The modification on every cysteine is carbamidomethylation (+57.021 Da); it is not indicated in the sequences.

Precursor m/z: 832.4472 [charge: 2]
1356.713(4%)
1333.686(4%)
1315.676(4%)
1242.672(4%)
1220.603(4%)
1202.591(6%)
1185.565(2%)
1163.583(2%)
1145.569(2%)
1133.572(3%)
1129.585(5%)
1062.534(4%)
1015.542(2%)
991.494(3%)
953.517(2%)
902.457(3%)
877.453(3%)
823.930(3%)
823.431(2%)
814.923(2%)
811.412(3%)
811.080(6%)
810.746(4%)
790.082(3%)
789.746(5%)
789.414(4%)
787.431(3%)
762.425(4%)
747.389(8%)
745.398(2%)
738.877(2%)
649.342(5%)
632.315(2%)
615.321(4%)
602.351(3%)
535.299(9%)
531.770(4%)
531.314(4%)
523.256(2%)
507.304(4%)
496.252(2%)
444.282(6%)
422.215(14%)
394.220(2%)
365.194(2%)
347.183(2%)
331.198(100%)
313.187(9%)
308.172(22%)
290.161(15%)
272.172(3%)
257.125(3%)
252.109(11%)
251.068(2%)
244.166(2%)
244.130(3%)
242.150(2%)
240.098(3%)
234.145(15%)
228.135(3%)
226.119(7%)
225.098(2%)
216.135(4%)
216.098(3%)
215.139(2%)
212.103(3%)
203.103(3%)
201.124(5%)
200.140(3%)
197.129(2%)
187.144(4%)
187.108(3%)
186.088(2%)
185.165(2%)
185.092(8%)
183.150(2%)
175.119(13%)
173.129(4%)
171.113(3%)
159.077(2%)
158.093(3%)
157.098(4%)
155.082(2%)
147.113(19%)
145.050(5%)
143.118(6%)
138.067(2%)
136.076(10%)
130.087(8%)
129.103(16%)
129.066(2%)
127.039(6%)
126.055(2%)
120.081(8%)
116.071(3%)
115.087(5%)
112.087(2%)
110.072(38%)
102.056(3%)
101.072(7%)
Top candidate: GIHNLNLN(deam)NAASIPSK (prob. 99%)
Mods: deamidation on N8
Molecular formula: C71H118N22O24
Theoretical neutral mass: 1662.8689 Da
Intensity explained: 74%
Cleavages seen: 14 of 15
Protein match: Non-specific lipid-transfer protein 1 (LTP1, P07597)
Position in protein: 83-98
Fragment assignments: y3 = 331.20, imm(H) = 110.07, b3 = 308.17, y1 = 147.11, y1-H2O = 129.10, b3-H2O = 290.16, y2 = 234.15, b4 = 422.22, HN internal = 252.11, b5 = 535.30, y3-H2O = 313.19, y14++ = 747.39, PS internal = 185.09, y1-NH3 = 130.09, y4 = 444.28, b12-H2O = 1202.59, a2 = 143.12, b6 = 649.34, SI internal = 201.12, y11 = 1129.59, y2-H2O = 216.14, y5 = 531.31, b12 = 1220.60, y13 = 1356.71, y12 = 1242.67, b10++ = 531.77, b13-H2O = 1315.68, PS-CO internal = 157.10, b13 = 1333.69, b10 = 1062.53, SI-CO internal = 173.13, a5 = 507.30, b7 = 762.43, b11 = 1133.57, b8 = 877.45, parent-NH3++ = 823.93, b2 = 171.11, y8 = 787.43, NL internal = 228.14, y6 = 602.35, b9 = 991.49, NAA internal = 257.13, NL-CO internal = 200.14, y9 = 902.46, NA-CO internal = 158.09, y8++ = 394.22, y10 = 1015.54, IHN internal = 365.19, AS internal = 159.08, NA internal = 186.09, b6-NH3 = 632.32, parent-H2O++ = 823.43, b10-NH3++ = 523.26, b7-NH3 = 745.40, y14-NH3++ = 738.88, b9++ = 496.25

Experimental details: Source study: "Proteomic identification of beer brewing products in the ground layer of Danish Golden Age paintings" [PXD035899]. Experimental condition: material: painting ground layer (canvas). Digestion protease: trypsin. Peptides were fragmented with HCD and the spectra were recorded on Q Exactive HF.